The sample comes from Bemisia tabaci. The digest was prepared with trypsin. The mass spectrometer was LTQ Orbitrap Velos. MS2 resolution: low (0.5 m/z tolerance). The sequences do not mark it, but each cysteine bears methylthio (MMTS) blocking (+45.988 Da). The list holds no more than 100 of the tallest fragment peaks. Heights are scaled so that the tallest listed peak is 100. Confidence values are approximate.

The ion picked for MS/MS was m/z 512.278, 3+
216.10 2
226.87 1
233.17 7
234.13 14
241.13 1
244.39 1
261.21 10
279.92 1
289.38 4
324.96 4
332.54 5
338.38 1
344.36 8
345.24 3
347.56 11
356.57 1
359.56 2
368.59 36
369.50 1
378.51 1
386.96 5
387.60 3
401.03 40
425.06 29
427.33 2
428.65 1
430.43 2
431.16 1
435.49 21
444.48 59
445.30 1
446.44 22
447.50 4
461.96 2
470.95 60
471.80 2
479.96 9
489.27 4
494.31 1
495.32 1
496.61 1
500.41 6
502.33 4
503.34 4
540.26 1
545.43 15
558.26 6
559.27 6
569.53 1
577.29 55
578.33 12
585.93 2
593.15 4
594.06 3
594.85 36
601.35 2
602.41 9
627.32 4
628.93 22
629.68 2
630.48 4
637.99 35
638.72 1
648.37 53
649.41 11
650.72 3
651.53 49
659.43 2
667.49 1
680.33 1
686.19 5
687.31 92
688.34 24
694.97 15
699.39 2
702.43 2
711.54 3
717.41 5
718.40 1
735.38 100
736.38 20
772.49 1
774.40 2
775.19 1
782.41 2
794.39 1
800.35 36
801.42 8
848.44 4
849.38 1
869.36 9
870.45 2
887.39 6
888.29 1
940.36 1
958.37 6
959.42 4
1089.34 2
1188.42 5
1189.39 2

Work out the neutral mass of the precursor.
1533.812 Da, the result of (m/z minus 1.00728) times 3.

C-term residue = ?
K, lysine.

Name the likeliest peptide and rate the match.
IFAPEEISAMVLSK, 99%

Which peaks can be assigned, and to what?
735.38 -> y7; 687.31 -> b6; 470.95 -> b9-H2O(2+); 444.48 -> b8(2+); 577.29 -> y5; 648.37 -> y6; 651.53 -> b12(2+); 401.03 -> b7(2+); 800.35 -> b7; 594.85 -> b11(2+); 368.59 -> y7(2+); 637.99 -> y12(2+); 425.06 -> y8(2+); 688.34 -> b6 M+1; 446.44 -> y4; 628.93 -> y12-H2O(2+); 435.49 -> b8-H2O(2+); 736.38 -> y7 M+1; 694.97 -> b13(2+); 545.43 -> b10(2+); 234.13 -> y2; 578.33 -> y5 M+1; 649.41 -> y6 M+1; 261.21 -> b2; 602.41 -> y11(2+); 479.96 -> b9(2+); 869.36 -> b8-H2O; 801.42 -> b7 M+1; 344.36 -> b6(2+); 233.17 -> a2; 558.26 -> b5; 887.39 -> b8; 958.37 -> b9; 717.41 -> y7-H2O; 289.38 -> y5(2+); 959.42 -> b9 M+1; 848.44 -> y8; 447.50 -> y4 M+1; 489.27 -> y9(2+); 711.54 -> y13(2+); 585.93 -> b11-H2O(2+); 702.43 -> y13-H2O(2+); 870.45 -> b8-H2O M+1; 888.29 -> b8 M+1; 849.38 -> y8 M+1; 718.40 -> y7-H2O M+1

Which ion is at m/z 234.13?
m/z: 234.13 | Ion: y2 | Description: the last 2 residues (SK), charge 1+

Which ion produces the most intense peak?
m/z 735.38 is labelled y7, which refers to the last 7 residues (SAMVLSK), charge 1+.

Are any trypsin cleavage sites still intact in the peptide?
None present.

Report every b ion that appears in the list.
b2, b5, b6, b7, b8, b9, b10, b11, b12 and b13.